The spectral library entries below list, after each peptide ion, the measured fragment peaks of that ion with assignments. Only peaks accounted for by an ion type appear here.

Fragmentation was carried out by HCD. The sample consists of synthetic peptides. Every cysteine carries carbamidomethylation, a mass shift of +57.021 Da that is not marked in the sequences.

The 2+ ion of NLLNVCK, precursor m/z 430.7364
129.1023 2 y1-H2O
147.1130 6 y1
200.1394 73 a2
228.1344 32 b2
307.1424 8 y2
341.2184 9 b3
373.7160 5 y6(2+)
406.2118 6 y3
421.7317 5 precursor-H2O(2+)
422.2228 17 precursor-NH3(2+)
520.2551 32 y4
633.3391 100 y5
746.4218 5 y6
Estimated confidence: 0.99

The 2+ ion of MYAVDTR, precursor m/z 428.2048
104.0529 28 immonium M
112.0867 3 immonium R-NH3
136.0757 39 immonium Y
143.1180 4 AV-CO internal
158.0921 9 y1-NH3
171.1121 3 AV internal
175.1187 35 y1
207.1109 6 YA-CO internal
235.1086 3 YA internal
259.1393 6 y2-NH3
267.1154 43 a2
276.1661 100 y2
295.1112 5 b2
366.1505 5 b3
374.1686 4 y3-NH3
391.1933 6 y3
490.2610 5 y4
561.2982 27 y5
724.3638 11 y6
Estimated confidence: 0.99

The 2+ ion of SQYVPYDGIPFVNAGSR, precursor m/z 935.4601
136.0756 4 immonium Y
199.0733 3 b2-NH3
216.0979 41 b2
351.1677 3 a3
376.1509 4 PYD internal
379.1604 63 b3
391.1956 2 QYV internal
450.2354 7 a4
461.1989 2 b4-NH3
478.2270 11 b4
504.2560 5 y5
546.2592 8 PYDGI internal
696.8500 11 y13(2+)
746.3839 4 y14(2+)
847.4438 38 y8
1017.5438 11 y10
1132.5858 5 y11
1295.6404 4 y12
1392.6907 100 y13
1491.7642 3 y14
Estimated confidence: 0.99

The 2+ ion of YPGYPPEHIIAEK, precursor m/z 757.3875
129.1019 1 y1-H2O
136.0757 4 immonium Y
147.1131 2 y1
155.0816 2 PG internal
233.1281 6 a2
258.1454 1 y2-H2O
261.1231 6 b2
276.1549 2 y2
290.1495 3 a3
300.1335 1 b3-H2O
318.1445 27 b3
347.1916 5 y3
453.2128 46 a4
460.2764 3 y4
471.2120 1 b8(2+)
481.2080 34 b4
517.2872 26 y9(2+)
527.7500 1 b9(2+)
550.2663 2 a5
574.2960 2 PPEHI internal
578.2596 2 b5
584.2961 1 b10(2+)
598.8200 3 y10(2+)
619.8147 2 b11(2+)
627.3286 7 y11(2+)
675.8555 32 y12(2+)
684.3372 3 b12(2+)
687.3862 2 PPEHII internal
710.4189 2 y6
748.3824 9 precursor-H2O(2+)
936.5146 9 y8
1015.5524 3 y9-H2O
1033.5668 100 y9
1054.5029 2 b9
1167.5786 3 b10
1196.6331 3 y10
1238.6171 2 b11
1253.6516 11 y11
1350.7006 1 y12
1367.6501 2 b12
Estimated confidence: 0.99

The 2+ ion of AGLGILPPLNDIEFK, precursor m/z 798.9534
143.1175 2 GL-CO internal
147.1124 1 y1
171.1122 2 GL internal
183.1488 1 LP-CO internal
211.1436 1 LP internal
228.1341 2 LN internal
242.1502 3 b3
271.1762 4 a4
284.1967 3 LGI internal
294.1821 3 y2
299.1708 20 b4
308.1959 1 LPP internal
341.2169 3 GLGI internal
384.2600 29 a5
394.2441 1 b5-H2O
412.2549 23 b5
422.2393 1 PPLN internal
440.2165 1 PLND internal
497.3438 15 a6
507.3296 5 b6-H2O
525.3404 6 b6
536.3107 2 y4
536.7867 14 y9(2+)
537.2699 7 PPLND internal
650.3497 4 PPLNDI internal
651.3388 2 y5
682.3410 1 PLNDIE internal
763.4334 1 y14(2+)
765.3740 3 y6
878.4602 2 y7
975.5135 10 y8
1054.5521 5 y9-H2O
1072.5658 100 y9
1185.6503 18 y10
1298.7302 1 y11
1355.7632 3 y12
Estimated confidence: 0.99